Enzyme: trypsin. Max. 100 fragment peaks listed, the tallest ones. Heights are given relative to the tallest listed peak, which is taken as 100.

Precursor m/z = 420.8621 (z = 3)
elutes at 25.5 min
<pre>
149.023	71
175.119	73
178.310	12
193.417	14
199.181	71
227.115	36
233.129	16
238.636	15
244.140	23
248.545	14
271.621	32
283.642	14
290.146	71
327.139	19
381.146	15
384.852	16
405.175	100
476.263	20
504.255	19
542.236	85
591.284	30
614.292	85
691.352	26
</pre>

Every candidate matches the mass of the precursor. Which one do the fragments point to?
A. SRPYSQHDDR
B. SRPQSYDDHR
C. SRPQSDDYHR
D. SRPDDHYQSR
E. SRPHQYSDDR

Answer: A, SRPYSQHDDR.

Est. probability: 99%
Ions assigned: {"y1": 175.119, "y2": 290.146, "y3": 405.175, "y4": 542.236, "y4(2+)": 271.621, "b2": 244.140, "b4": 504.255, "b5": 591.284, "y5-NH3(2+)": 327.139, "b2-NH3": 227.115, "a4": 476.263}